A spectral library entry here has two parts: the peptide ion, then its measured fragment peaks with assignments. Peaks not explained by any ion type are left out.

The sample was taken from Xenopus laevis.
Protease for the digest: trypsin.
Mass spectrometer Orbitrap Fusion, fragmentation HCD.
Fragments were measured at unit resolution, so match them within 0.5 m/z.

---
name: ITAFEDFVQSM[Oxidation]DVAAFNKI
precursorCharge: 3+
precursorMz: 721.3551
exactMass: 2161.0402
mz: [187.19, 374.12, 663.34, 592.27, 260.13, 677.38, 1024.53, 620.40, 1016.28, 1111.32]
intensity: [999, 815, 754, 459, 375, 323, 318, 304, 296, 212]
ann: ["a2", "y3", "y6", "y5", "y2", "b6", "y9", "y11(2+)", "b18(2+) or y18-H2O(2+)", "y10"]
Probability: 0.98

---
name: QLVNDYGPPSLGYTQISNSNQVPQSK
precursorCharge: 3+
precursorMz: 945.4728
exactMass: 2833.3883
mz: [459.11, 460.12, 136.11, 1088.48, 558.20, 1023.19, 234.12, 1201.61, 441.30, 800.42, 1001.50, 553.29, 1202.71, 242.08, 887.28, 715.30, 214.12, 230.10, 790.21, 686.27, 552.32, 147.16]
intensity: [999, 337, 301, 258, 158, 157, 146, 145, 135, 135, 124, 123, 122, 116, 113, 104, 102, 99, 96, 86, 79, 75]
ann: ["y4", "y4 isotope", "immonium Y", "y10", "y5", "y19(2+)", "y2", "y11", "y4-H2O", "y7", "y9", "b5-NH3", "y11 isotope", "b2", "y8 or b8", "b6-H2O", "a2", "y4(2+)", "b7", "y6", "b5-H2O", "y1"]
Probability: 0.99

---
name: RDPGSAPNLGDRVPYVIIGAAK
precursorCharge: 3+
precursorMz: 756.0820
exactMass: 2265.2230
mz: [904.54, 847.97, 1025.07, 147.04, 272.11, 1060.72, 218.19, 413.14, 129.10, 346.20, 961.21, 890.39, 185.12, 1046.74, 459.25, 681.43, 572.37, 200.13, 594.23]
intensity: [999, 700, 541, 437, 414, 315, 285, 274, 261, 230, 230, 220, 191, 159, 139, 121, 104, 99, 91]
ann: ["b17(2+)", "b16(2+)", "b20(2+)", "y1", "b2", "b21(2+)", "y2", "b12(3+)", "a1 or y1-H2O", "y4", "b18(2+)", "b9-H2O", "b3(2+)", "y21-H2O(2+)", "y5", "b7", "y6", "y2-H2O", "y11(2+)"]
Probability: 0.99

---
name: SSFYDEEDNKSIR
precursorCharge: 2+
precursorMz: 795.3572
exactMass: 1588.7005
mz: [1105.45, 990.45, 304.12, 1268.43, 732.31, 1106.47, 708.61, 634.81, 617.14, 375.30, 861.37, 175.05, 752.11, 1269.51, 991.36, 147.05, 599.35, 503.16, 457.22, 553.20, 862.27]
intensity: [999, 815, 753, 714, 695, 597, 515, 475, 455, 437, 426, 418, 417, 396, 365, 280, 221, 212, 181, 164, 155]
ann: ["y9", "y8", "b3-H2O", "y10", "y6", "y9 isotope", "y11(2+) or b12(2+)", "y10(2+)", "y5", "y3", "y7", "y1 or b2", "y12(2+)", "y10 isotope", "y8 isotope", "a2", "y5-H2O", "y4", "a4", "y9(2+)", "y7 isotope"]
Probability: 0.99